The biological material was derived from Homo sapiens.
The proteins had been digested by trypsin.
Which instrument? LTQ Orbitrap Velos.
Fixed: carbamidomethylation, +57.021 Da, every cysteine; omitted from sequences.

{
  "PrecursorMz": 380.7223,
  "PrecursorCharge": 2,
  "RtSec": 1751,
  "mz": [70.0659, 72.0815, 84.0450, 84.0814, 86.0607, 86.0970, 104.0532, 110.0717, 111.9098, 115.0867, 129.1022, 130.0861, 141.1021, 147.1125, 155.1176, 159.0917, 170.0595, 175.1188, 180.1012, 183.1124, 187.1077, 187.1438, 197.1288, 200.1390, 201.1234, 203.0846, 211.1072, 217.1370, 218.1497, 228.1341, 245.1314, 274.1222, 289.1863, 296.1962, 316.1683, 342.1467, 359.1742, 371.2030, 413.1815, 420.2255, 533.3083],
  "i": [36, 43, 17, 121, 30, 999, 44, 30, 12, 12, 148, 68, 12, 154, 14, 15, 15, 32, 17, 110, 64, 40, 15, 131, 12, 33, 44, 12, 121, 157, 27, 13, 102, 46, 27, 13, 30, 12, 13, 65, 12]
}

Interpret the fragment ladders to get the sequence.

The precursor m/z of 380.7223 at charge 2+ translates to a neutral mass of 759.430 Da.

y ions, from the C-terminus, starting at water plus a proton (19.018):
y1 147.1125: +128.0947 = K
y2 218.1497: +71.0372 = A
y3 289.1863: +71.0366 = A
y4 420.2255: +131.0392 = M
y5 533.3083: +113.0828 = L/I
Subtracting the last y ion from MH+: 227.13 = possibly A + R, or L/I + N, or Q + V (order not shown)

Sequence with mass gaps: {227.13}LMAAK. Any L could be I.

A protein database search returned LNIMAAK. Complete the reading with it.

227.13 Da is LN, whose residues add up to 227.127.
Its calculated mass is 759.431 Da, and the precursor gives 759.430.

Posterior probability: 99%
Ions assigned: {"immonium K-NH3": 84.0814, "immonium L/I": 86.0970, "immonium M": 104.0532, "y1-H2O": 129.1022, "y1-NH3": 130.0861, "y1": 147.1125, "a2": 200.1390, "y2-NH3": 201.1234, "int. MA": 203.0846, "b2-NH3": 211.1072, "int. IM-CO": 217.1370, "y2": 218.1497, "b2": 228.1341, "int. IM": 245.1314, "int. MAA": 274.1222, "y3": 289.1863, "int. IMA": 316.1683, "int. NIM": 359.1742, "y4": 420.2255, "y5": 533.3083}